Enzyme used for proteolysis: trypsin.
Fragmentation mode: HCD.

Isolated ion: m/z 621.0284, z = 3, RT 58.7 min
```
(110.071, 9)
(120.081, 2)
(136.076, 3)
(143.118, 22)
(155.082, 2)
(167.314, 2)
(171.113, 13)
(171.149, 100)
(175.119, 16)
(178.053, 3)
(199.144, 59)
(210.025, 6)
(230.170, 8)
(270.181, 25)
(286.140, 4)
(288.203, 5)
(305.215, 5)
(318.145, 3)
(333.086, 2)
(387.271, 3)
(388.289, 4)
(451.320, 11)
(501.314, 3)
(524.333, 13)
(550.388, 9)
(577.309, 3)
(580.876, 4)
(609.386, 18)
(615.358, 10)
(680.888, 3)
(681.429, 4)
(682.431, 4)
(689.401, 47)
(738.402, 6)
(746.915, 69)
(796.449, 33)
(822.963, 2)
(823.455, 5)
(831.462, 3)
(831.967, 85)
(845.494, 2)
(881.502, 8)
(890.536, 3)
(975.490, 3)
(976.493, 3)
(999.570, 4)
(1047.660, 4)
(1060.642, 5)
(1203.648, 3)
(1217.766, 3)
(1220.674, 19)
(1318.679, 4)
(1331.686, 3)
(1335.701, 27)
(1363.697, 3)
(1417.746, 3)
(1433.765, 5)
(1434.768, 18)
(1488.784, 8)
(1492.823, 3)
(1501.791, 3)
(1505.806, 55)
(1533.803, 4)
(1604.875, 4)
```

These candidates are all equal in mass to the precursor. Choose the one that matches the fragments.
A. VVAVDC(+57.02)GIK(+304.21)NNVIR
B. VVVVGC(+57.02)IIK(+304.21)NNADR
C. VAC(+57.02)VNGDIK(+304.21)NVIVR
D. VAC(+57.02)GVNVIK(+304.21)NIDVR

The answer is VVAVDC(+57.02)GIK(+304.21)NNVIR, option A.

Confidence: confident, 99%
Fragment assignments: {"171.149": "a2", "831.967": "y12++", "746.915": "y10++", "199.144": "b2", "689.401": "y9++", "796.449": "y11++", "270.181": "b3", "143.118": "internal-VA-CO", "609.386": "y8++", "175.119": "y1", "171.113": "internal-VA", "524.333": "y6++", "615.358": "y5", "881.502": "y13++", "738.402": "y10-NH3++", "823.455": "y12-NH3++", "288.203": "y2", "305.215": "cleaved tag", "580.876": "y7++", "286.140": "internal-AVD", "1047.660": "y6", "501.314": "y4", "387.271": "y3", "680.888": "b10++", "1492.823": "y10", "1217.766": "y8", "333.086": "internal-DC(+57.02)G", "822.963": "y12-H2O++"}